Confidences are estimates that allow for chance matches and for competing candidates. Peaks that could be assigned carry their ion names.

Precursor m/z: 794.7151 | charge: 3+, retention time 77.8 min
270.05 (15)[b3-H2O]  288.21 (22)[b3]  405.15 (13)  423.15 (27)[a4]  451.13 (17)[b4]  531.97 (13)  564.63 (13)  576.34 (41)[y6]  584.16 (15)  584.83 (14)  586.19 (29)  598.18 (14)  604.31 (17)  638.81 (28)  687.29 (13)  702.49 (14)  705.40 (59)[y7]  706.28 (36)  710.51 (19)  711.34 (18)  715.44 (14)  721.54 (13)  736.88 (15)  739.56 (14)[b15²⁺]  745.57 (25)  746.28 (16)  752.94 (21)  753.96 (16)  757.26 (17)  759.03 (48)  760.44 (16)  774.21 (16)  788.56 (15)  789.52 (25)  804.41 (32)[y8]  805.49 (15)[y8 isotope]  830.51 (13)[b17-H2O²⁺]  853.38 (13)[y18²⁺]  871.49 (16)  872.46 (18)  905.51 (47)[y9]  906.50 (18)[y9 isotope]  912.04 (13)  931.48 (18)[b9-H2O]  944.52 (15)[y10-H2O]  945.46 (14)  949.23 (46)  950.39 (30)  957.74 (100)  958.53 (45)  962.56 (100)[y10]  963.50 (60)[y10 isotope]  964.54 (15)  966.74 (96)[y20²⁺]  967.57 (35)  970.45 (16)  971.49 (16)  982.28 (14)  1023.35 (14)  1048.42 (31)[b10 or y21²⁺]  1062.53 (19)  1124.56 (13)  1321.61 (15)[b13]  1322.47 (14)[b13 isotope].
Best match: ESAYPEGSQVGSEVGTVEGSTALK
Match confidence: 0.90
Lower-ranked matches: none
Mods: none; Precursor mass error: +0.0 ppm; Source protein: Transcription termination factor 1 (TTF1, Q15361); Protein positions: 354-377; Taxon: Homo sapiens; Observed mass: 2381.123 Da; Cleavage: one end was not made by the enzyme; Residues whose order the peaks leave open: E1-A3, P5-E6, G7-E13, G19-K24

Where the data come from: In terms of species, the sample is from Homo sapiens. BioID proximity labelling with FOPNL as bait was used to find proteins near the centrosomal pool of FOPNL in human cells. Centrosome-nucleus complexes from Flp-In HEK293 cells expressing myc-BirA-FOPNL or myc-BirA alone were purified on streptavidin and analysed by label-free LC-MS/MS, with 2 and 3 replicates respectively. Recorded for this sample: strain: HEK293 Flp-In T-REx; material: centrosome-nucleus complexes; extract: streptavidin pull-down (BioID). Proteins were subjected to digestion with trypsin. The instrument was Orbitrap Fusion, and the fragmentation method was CID. Low-resolution MS/MS; allow 0.5 m/z on fragment masses.